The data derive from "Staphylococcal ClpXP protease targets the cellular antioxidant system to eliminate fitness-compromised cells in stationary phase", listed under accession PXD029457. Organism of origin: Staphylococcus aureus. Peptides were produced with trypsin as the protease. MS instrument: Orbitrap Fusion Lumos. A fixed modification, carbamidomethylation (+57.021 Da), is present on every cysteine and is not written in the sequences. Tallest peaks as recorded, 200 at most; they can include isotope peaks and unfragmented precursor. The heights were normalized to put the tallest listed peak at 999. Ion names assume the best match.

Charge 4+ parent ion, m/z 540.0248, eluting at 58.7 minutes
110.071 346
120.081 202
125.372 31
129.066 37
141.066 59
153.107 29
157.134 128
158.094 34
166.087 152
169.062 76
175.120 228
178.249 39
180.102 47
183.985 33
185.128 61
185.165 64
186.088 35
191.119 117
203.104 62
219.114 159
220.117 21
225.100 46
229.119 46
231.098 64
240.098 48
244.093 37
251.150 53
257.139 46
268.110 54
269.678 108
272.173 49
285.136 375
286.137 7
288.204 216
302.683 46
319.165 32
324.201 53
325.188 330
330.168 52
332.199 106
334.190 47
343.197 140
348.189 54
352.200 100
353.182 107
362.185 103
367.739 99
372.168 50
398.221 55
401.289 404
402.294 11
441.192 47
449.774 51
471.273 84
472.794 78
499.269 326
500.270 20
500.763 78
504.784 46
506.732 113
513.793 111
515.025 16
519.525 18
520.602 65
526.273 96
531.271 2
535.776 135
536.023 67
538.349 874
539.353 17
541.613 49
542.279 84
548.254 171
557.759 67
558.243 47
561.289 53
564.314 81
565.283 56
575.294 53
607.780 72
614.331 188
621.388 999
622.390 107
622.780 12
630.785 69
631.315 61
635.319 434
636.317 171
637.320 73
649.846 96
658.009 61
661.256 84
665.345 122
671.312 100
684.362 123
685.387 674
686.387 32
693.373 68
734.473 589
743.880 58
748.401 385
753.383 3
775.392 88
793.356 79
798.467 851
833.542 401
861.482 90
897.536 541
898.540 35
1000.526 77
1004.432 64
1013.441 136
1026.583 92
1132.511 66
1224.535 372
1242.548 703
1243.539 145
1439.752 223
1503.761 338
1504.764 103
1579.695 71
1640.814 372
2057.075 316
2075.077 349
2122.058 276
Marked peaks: y1 +R = 175.120, y2 +I = 288.204, y3 +L = 401.289, y4 +H = 538.349, y4++ = 269.678, y5 +M(ox) = 685.387, y5++ = 343.197, y6 +I = 798.467, y7 +V = 897.536, y8 +E = 1026.583, y8++ = 513.793, y9++ +T = 564.314, y11++ +SD = 665.345, y13 +SS = 1503.761, y14 +H = 1640.814, y17+++ +AIF = 658.009, b2 +QG = 186.088, b12++ = 630.785, y5-CH4SO = 621.388, y6-CH4SO = 734.473, y7-CH4SO = 833.542, y8-H2O++ = 504.784, y13-CH4SO = 1439.752, y13-NH3++ = 743.880, b2-NH3 = 169.062, b3-NH3 = 240.098, b4-H2O = 352.200, b4-NH3 = 353.182, b5-H2O = 499.269, b6-NH3++ = 319.165, b7-H2O++ = 362.185, b10-NH3 = 1013.441, b10-H2O++ = 506.732, b12-H2O = 1242.548, b13-H2O++ = 671.312, a2 = 158.094, prec-NH3++++ = 535.776, GA internal = 129.066, AI-CO internal = 157.134, AI internal = 185.128, TE-CO internal = 203.104, HS internal = 225.100, EV internal = 229.119, TE internal = 231.098, HL internal = 251.150, FH-CO internal = 257.139, FH internal = 285.136, TEV internal = 330.168, AIF internal = 332.199, FHS internal = 372.168, IFH internal = 398.221, imm(H) = 110.071, imm(F) = 120.081, FH internal isotope = 286.137, y3 isotope = 402.294, b5-H2O isotope = 500.270, prec-NH3++++ isotope = 536.023, y4 isotope = 539.353, y5-CH4SO isotope = 622.390, y5 isotope = 686.387, y7 isotope = 898.540, y13 isotope = 1504.764
First choice: QGAIFHSSSDTEVIM(ox)HLIR (prob. 0.99)
PTMs: oxidation on M15 | Molecular formula: C93H149N27O30S | Error: +0.8 ppm | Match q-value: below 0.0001 | Protein's organism: Staphylococcus aureus | Precursor neutral mass: 2156.070 Da | Order not shown by the fragments: Q1-G2, A3-F5, S9-D10